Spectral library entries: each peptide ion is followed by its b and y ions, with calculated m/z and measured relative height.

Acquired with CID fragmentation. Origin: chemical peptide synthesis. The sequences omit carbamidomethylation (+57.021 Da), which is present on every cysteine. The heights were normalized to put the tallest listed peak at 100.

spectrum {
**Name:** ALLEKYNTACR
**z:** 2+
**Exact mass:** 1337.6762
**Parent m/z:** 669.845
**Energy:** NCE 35
mz        Rel. Int. Ion
298.213   8         b3
311.142   1         y5++
335.150   5         y2
406.187   6         y3
427.255   11        b4
456.721   14        y7++
467.256   1         b8++
502.774   2         b9++
507.234   11        y4
521.243   16        y8++
555.350   10        b5
577.785   52        y9++
582.790   3         b10++
621.277   35        y5
634.327   11        y10++
718.413   15        b6
784.341   100       y6
832.456   5         b7
912.436   42        y7
933.504   3         b8
1004.541  3         b9
1041.478  23        y8
1154.562  7         y9
1164.572  5         b10
}

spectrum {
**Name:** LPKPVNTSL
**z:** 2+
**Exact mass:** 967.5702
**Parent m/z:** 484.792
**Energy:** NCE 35
mz        Rel. Int. Ion
211.144   7         b2
219.134   15        y2
320.182   4         y3
325.205   1         b6++
339.239   14        b3
375.729   5         b7++
379.724   3         y7++
419.245   47        b8++
428.250   100       y8++
434.225   3         y4
436.292   2         b4
535.360   12        b5
630.346   25        y6
649.403   14        b6
750.451   28        b7
758.441   21        y7
837.483   17        b8
855.493   21        y8
}

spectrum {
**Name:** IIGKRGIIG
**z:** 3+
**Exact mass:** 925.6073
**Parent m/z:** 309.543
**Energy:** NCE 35
mz        Rel. Int. Ion
227.175   8         b2
284.197   4         b3
350.727   100       y7++
369.753   3         b7++
407.269   59        y8++
412.292   2         b4
426.295   4         b8++
625.414   1         b6
}

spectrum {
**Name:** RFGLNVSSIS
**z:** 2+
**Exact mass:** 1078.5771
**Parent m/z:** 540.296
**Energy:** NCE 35
mz        Rel. Int. Ion
219.134   5         y2
306.166   1         y3
387.716   1         b7++
393.198   7         y4
431.233   8         b8++
474.282   36        b4
487.775   100       b9++
492.266   3         y5
588.325   4         b5
606.309   3         y6
687.394   12        b6
774.426   7         b7
861.458   20        b8
974.542   5         b9
}

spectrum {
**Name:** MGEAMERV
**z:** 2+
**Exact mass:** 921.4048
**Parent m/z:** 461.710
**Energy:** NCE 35
mz        Rel. Int. Ion
189.069   28        b2
267.639   3         y4++
274.187   18        y2
318.112   47        b3
367.679   4         y6++
389.149   46        b4
396.189   3         y7++
403.230   100       y3
520.189   14        b5
534.270   84        y4
605.308   93        y5
649.232   4         b6
734.350   37        y6
791.372   73        y7
805.333   6         b7
}

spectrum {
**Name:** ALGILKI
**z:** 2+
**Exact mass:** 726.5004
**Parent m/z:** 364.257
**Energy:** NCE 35
mz        Rel. Int. Ion
132.102   6         y1
185.128   34        b2
242.150   4         b3
260.197   3         y2
298.710   7         b6++
328.739   2         y6++
355.234   25        b4
373.281   14        y3
468.318   5         b5
486.365   3         y4
543.386   100       y5
596.413   21        b6
}

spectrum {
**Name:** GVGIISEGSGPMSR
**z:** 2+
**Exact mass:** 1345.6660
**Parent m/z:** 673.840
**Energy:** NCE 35
mz        Rel. Int. Ion
214.119   5         b3
262.151   7         y2
327.203   28        b4
346.163   3         y7++
393.191   3         y3
410.685   2         y8++
440.287   27        b5
454.201   3         y9++
490.244   23        y4
510.743   6         y10++
527.319   18        b6
547.266   45        y5
567.285   12        y11++
595.795   19        y12++
634.298   25        y6
645.330   18        y13++
656.361   92        b7
691.319   64        y7
713.383   7         b8
800.415   16        b9
820.362   29        y8
857.436   11        b10
907.394   100       y9
954.489   2         b11
1020.478  89        y10
1085.530  11        b12
1133.562  1         y11
1172.562  5         b13
1190.583  5         y12
}

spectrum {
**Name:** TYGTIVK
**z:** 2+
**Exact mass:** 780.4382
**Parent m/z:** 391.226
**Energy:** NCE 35
mz        Rel. Int. Ion
147.113   1         y1
265.118   24        b2
340.703   2         y6++
460.313   1         y4
517.334   100       y5
680.398   6         y6
}

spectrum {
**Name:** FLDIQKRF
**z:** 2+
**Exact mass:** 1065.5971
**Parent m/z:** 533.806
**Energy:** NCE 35
mz        Rel. Int. Ion
166.086   18        y1
261.160   19        b2
289.674   1         y4++
322.187   17        y2
346.216   8         y5++
373.216   2         b6++
376.187   32        b3
403.730   58        y6++
450.282   54        y3
451.266   63        b7++
460.272   100       y7++
489.271   14        b4
578.341   32        y4
617.329   5         b5
691.425   29        y5
745.424   3         b6
806.452   80        y6
901.525   19        b7
919.536   3         y7
}

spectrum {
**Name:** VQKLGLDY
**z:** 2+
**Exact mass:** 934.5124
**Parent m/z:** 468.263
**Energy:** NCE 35
mz        Rel. Int. Ion
182.081   8         y1
228.134   33        b2
297.108   13        y2
356.229   3         b3
377.727   24        b7++
410.192   8         y3
418.729   14        y7++
526.335   2         b5
580.298   14        y5
639.419   11        b6
708.393   100       y6
754.446   12        b7
836.451   15        y7
}

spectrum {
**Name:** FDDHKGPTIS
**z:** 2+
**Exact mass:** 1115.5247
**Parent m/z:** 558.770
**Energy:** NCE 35
mz        Rel. Int. Ion
219.134   4         y2
263.103   6         b2
370.208   13        y7++
378.130   7         b3
399.182   2         b7++
417.234   4         y4
427.722   58        y8++
449.706   14        b8++
474.256   12        y5
485.235   19        y9++
506.248   100       b9++
515.188   15        b4
602.351   17        y6
643.283   15        b5
700.305   5         b6
739.410   16        y7
797.358   3         b7
854.437   10        y8
898.405   11        b8
969.464   2         y9
1011.489  1         b9
}

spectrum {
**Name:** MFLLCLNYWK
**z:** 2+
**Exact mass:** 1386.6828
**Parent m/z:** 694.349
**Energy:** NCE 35
mz        Rel. Int. Ion
279.116   37        b2
333.192   12        y2
392.200   58        b3
442.210   4         y6++
496.255   23        y3
498.752   5         y7++
505.284   18        b4
555.294   30        y8++
610.298   37        y4
628.828   26        y9++
665.315   34        b5
723.382   23        y5
778.399   29        b6
883.413   100       y6
892.442   8         b7
996.497   78        y7
1055.505  19        b8
1109.581  88        y8
1241.585  14        b9
1256.650  7         y9
}